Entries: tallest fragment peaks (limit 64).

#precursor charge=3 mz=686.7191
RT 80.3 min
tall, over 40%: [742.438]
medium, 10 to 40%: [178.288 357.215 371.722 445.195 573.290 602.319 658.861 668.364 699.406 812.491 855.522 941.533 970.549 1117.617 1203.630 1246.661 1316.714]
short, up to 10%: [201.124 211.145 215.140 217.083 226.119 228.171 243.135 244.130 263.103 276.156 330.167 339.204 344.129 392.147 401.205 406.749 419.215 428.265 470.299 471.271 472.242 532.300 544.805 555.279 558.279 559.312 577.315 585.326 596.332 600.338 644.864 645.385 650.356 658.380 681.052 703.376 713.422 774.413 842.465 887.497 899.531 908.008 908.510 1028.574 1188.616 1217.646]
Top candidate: VKVGDTVIEFDLPLLE[Methyl]EK
Probability: 0.85
Modifications: methylation on E16
Theoretical neutral mass: 2057.1296 Da
Error: +2.8 ppm
Explained intensity: 68%
Taxon: Escherichia coli
Measured neutral mass: 2057.135 Da
Ions assigned: 742.438 -> y(6), 371.722 -> y(6)++, 699.406 -> b(7), 970.549 -> y(8), 1203.630 -> b(11), 941.533 -> b(9), 1117.617 -> y(9), 602.319 -> b(11)++, 855.522 -> y(7), 812.491 -> b(8), 1246.661 -> y(10), 658.861 -> b(12)++, 1316.714 -> b(12), 532.300 -> y(4), 471.271 -> b(9)++, 419.215 -> y(3), 428.265 -> y(7)++, 243.135 -> int IE, 217.083 -> int DT, 600.338 -> b(6), 263.103 -> int FD, 645.385 -> y(5), 559.312 -> y(9)++, 276.156 -> y(2), 201.124 -> int TV, 215.140 -> int IE-CO, 228.171 -> b(2), 544.805 -> b(10)++, 211.145 -> b(2)-NH3, 401.205 -> y(3)-H2O, 406.749 -> b(8)++, 596.332 -> int PLLE[Methyl]E, 392.147 -> int EFD

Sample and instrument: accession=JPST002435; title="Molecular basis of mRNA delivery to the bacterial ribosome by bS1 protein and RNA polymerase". Sample organism: Escherichia coli. Recorded for this sample: fraction: peptide SEC fraction 7. Protease: trypsin. Instrument: Orbitrap Fusion Lumos, HCD.